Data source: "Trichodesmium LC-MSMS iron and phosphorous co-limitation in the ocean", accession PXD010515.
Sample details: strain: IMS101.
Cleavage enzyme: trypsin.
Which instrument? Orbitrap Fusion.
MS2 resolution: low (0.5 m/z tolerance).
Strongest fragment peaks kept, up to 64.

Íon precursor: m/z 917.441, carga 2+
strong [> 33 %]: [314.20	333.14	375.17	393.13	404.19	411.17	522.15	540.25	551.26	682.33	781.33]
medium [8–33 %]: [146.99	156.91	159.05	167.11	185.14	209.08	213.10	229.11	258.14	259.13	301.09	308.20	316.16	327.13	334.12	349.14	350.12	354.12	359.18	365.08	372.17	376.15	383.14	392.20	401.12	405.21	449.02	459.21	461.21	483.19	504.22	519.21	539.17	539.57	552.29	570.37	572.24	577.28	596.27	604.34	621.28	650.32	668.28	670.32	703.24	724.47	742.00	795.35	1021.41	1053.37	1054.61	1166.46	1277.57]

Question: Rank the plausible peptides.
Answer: {"[-17.0265]-QPTTEQIEELMFAWK": "99%"}

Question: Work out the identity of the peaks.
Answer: 146.99 = y1; 333.14 = y2; 404.19 = y3; 551.26 = y4; 682.33 = y5; 795.35 = y6; 1053.37 = y8; 1166.46 = y9; 209.08 = b2; 411.17 = b4; 540.25 = b5; 668.28 = b6; 781.33 = b7; 316.16 = y2-NH3; 1277.57 = y10-NH3; 393.13 = b4-H2O; 522.15 = b5-H2O; 650.32 = b6-H2O; 1021.41 = b9-H2O; 383.14 = a4; 159.05 = W immonium; 552.29 = y4 13C